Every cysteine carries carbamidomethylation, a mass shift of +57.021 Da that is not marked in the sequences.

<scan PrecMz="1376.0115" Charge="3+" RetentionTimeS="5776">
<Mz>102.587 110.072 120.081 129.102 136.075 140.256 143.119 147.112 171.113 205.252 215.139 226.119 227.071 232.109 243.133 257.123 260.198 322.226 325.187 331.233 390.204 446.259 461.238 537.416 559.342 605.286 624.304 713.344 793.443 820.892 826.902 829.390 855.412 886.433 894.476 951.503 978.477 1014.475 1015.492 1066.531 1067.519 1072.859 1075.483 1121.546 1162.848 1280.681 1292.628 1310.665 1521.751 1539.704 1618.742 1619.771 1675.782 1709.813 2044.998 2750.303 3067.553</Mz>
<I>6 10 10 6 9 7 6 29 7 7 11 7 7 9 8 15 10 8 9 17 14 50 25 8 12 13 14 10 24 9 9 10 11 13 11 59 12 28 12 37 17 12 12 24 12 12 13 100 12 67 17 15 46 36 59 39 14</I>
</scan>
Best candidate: SGTLTYESVHQTTNVGLGQALCVGLGGDPFN(deam)GTSFIDALK, probability 90%
Modifications: deamidation on N31
Chemical formula: C180H281N47O62S
Calculated mass: 4125.0001 Da
Bond coverage: 18 of 39
Neutral mass: 4125.013 Da
Order not fixed by the main ion series: S1-H10, Q11-V15, L17-A20, L21-V23, P29-F30, S34-F35
Labelled peaks:
* 110.072 = imm(H)
* 120.081 = imm(F)
* 129.102 = y1-H2O
* 136.075 = imm(Y)
* 147.112 = y1
* 171.113 = internal GL
* 215.139 = internal TL
* 257.123 = internal GQA
* 260.198 = y2
* 331.233 = y3
* 446.259 = y4
* 559.342 = y5
* 605.286 = b6-H2O
* 713.344 = y13++
* 793.443 = y7
* 826.902 = y16++
* 829.390 = b16-H2O++
* 855.412 = y17++
* 886.433 = b17-NH3++
* 894.476 = y8
* 951.503 = y9
* 978.477 = b19-H2O++
* 1014.475 = b20-NH3++
* 1066.531 = y10
* 1075.483 = b10
* 1292.628 = y12-H2O
* 1310.665 = y12
* 1521.751 = y15-H2O
* 1539.704 = y15
* 1618.742 = b15
* 1675.782 = b16
* 1709.813 = y17
* 2044.998 = b20

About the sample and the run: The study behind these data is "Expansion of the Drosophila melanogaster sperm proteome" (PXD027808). Source organism: Drosophila melanogaster. The sample: strain: w1118; material: sperm from seminal vesicles; time: 7 days old; medium: cornmeal medium. The digesting enzyme was trypsin. Instrument: Q Exactive.